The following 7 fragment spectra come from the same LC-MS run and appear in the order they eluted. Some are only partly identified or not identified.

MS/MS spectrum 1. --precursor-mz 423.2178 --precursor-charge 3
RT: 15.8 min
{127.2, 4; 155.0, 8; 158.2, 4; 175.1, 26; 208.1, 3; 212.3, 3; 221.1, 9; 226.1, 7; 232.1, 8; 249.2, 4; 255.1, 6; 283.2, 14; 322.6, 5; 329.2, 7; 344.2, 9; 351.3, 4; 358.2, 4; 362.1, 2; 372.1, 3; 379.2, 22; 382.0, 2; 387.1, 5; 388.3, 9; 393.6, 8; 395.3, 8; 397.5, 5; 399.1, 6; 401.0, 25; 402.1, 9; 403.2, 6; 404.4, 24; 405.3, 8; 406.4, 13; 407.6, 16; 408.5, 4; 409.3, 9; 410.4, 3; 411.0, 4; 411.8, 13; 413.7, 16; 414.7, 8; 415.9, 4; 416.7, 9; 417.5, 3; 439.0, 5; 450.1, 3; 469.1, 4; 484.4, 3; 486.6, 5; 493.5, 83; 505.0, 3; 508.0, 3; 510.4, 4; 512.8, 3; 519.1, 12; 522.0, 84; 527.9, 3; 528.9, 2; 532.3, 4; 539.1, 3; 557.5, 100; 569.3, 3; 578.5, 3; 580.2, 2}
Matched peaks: y(1)+ (175.1), y(2)+ (232.1), y(5)+ (532.3), y(10)++ (493.5), y(11)++ (522.0), y(12)++ (557.5), y(13)+++ (404.4), b(2)+ (155.0), b(3)+ (226.1), b(4)+ (283.2), b(12)++ (519.1), b(10)-H2O++ (388.3)
What it could be: {"GPAGPSGP(ox)VGKDGR": "60%", "GPAGP(ox)SGPVGKDGR": "10%"}
These differ only in where the modification sits.
Precursor neutral mass: 1266.632 Da

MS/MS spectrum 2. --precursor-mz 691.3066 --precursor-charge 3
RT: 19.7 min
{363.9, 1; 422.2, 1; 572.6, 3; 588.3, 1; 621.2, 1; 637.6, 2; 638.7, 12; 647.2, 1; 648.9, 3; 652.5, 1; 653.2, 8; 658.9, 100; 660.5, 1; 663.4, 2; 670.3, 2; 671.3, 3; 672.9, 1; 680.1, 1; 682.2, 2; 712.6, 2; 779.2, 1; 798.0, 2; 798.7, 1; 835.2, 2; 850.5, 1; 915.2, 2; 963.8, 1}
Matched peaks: b(11)-H3PO4++ (572.6), parent-H3PO4+++ (658.9)
What it could be: {"SRSSS(ph)RAEANDQDAIQEK": "20%", "S(ph)RSSSRAEANDQDAIQEK": "20%", "SRS(ph)SSRAEANDQDAIQEK": "15%", "SRSS(ph)SRAEANDQDAIQEK": "15%"}
These differ only in where the modification sits.
Precursor neutral mass: 2070.898 Da

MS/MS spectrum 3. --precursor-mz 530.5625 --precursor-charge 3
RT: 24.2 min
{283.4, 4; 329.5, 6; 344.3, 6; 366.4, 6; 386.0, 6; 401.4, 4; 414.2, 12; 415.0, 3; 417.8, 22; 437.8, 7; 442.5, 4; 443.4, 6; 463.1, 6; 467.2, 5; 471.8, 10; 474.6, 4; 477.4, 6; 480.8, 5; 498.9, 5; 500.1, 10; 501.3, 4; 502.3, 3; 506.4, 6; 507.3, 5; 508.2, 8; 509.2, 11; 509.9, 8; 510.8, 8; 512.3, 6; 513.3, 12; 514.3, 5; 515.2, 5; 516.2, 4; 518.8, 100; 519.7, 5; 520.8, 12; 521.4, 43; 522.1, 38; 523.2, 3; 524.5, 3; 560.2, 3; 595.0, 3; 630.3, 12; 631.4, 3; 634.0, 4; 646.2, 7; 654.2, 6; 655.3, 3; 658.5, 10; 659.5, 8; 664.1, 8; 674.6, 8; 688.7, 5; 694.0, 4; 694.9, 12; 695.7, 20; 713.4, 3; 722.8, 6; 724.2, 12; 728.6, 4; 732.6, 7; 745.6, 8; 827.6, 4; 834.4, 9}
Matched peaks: b(2)+ (283.4), y(7)-H2O++ (414.2), b(9)-H2O++ or y(8)-H2O++ (471.8), y(4)+ or b(5)+ (630.3)
What it could be: {"K(cam)PSPYDGGTYC(cam)C(cam)K": "10%", "KPSPYD(cam)GGTYC(cam)C(cam)K": "10%", "(cam)-KPSPYDGGTYC(cam)C(cam)K": "10%"}
These differ only in where the modification sits.
Precursor neutral mass: 1588.666 Da

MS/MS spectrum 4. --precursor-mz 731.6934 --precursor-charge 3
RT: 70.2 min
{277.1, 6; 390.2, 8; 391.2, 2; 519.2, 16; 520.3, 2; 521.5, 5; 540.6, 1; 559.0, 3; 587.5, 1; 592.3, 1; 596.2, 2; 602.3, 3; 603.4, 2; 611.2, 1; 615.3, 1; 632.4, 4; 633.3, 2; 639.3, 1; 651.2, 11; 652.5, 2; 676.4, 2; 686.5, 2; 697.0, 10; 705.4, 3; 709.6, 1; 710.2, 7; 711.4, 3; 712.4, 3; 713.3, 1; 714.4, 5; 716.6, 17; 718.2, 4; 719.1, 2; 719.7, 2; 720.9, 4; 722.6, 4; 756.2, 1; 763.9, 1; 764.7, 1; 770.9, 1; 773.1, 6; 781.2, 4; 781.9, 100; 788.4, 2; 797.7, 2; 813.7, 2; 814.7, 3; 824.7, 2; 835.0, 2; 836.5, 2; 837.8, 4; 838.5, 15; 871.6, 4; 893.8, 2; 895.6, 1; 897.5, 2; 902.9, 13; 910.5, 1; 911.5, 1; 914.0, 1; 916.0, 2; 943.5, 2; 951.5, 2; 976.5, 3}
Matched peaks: y(8)+ (951.5), y(14)++ (781.9), y(16)++ (902.9), y(17)+++ (651.2), b(3)+ (390.2), b(4)+ (519.2), b(5)+ (632.4), b(3)+ isotope (391.2), b(4)+ isotope (520.3)
What it could be: {"C(pyrocam)VFELPAENAKPHDVEINK": "40%"}
Precursor neutral mass: 2192.058 Da

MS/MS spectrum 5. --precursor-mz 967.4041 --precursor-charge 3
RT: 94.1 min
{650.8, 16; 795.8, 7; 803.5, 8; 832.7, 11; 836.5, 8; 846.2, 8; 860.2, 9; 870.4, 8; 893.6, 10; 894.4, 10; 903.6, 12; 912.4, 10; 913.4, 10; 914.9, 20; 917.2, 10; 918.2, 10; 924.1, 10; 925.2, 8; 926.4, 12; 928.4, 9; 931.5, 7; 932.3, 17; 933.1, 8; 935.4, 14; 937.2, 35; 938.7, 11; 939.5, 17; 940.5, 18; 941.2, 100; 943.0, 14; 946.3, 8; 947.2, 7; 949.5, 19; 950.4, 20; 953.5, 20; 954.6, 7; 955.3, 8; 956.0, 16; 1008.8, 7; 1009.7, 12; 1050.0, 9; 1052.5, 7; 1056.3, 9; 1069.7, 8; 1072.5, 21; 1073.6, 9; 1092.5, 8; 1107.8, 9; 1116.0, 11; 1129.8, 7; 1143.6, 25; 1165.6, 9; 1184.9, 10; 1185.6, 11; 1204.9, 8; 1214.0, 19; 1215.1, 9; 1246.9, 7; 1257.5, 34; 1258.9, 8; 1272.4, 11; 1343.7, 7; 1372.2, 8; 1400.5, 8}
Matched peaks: y(8)+ (912.4), y(9)+ (1072.5), y(10)+ (1143.6), y(12)+ (1343.7), y(13)+ (1400.5), b(19)++ (914.9), b(18)-H2O++ (870.4), y(9)+ isotope (1073.6)
What it could be: {"GTGGDSGPEEDYLSLGAEAC(cam)NFMQSSAK plus a sodium ion in place of a proton (+21.982 Da), site not determined": "40%"}
Precursor neutral mass: 2899.190 Da

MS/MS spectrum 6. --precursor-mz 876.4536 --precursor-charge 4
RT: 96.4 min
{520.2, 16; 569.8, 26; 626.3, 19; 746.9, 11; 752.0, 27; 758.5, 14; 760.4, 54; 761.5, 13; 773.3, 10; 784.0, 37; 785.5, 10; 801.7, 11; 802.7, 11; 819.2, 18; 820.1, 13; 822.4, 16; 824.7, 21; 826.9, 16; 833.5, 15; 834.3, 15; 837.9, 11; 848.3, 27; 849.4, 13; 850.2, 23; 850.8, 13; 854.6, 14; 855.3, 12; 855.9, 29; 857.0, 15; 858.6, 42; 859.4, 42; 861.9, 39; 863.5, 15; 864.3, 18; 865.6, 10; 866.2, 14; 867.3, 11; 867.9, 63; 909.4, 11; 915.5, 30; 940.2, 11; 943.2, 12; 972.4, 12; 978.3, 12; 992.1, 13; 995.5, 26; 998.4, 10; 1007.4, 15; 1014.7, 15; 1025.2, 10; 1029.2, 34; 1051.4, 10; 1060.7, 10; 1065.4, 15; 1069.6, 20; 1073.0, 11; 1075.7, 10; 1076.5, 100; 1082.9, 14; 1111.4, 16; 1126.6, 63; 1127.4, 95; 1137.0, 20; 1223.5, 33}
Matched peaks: y(7)+ (760.4), y(20)++ (1126.6), b(10)++ (520.2), b(11)++ (569.8), b(12)++ (626.3), b(20)++ (1073.0), b(21)++ (1137.0), b(25)+++ (915.5), y(13)++ or b(21)+++ (758.5), y(22)+++ or y(14)++ (822.4), y(7)+ isotope (761.5)
What it could be: {"NYPEGHQAAAVLPVLDLAQR(cit)QNGWLPISAMNK": "70%", "NYPEGHQAAAVLPVLDLAQRQN(deam)GWLPISAMNK": "15%"}
These differ only in where the modification sits.
Precursor neutral mass: 3501.785 Da

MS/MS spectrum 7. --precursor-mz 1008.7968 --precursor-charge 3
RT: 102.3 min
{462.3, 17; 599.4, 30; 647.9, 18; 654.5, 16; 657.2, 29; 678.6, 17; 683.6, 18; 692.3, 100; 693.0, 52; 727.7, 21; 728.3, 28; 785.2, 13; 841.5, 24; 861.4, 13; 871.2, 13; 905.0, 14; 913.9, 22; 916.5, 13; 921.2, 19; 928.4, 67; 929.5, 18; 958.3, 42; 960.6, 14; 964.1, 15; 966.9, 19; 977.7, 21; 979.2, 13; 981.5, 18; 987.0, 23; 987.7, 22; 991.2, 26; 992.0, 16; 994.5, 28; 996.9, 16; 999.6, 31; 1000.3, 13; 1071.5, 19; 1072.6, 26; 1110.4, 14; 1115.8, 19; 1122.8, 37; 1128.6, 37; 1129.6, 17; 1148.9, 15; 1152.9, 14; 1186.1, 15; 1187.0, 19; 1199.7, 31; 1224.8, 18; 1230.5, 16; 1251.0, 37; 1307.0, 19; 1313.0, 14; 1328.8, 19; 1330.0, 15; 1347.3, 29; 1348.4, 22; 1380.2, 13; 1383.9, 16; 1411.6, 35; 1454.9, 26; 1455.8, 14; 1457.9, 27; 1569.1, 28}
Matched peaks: none made
What it could be: no confident match
Precursor neutral mass: 3023.369 Da

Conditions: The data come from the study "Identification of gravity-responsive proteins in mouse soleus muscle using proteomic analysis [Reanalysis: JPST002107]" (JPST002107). The sample originates from Mus musculus. Experimental condition: strain: C57BL/6J; material: soleus muscle; treatment: hypergravity. Peptides were generated by digestion with trypsin. Spectra were acquired on LTQ Orbitrap Elite. Fragment masses are of low resolution, good to about 0.5 m/z.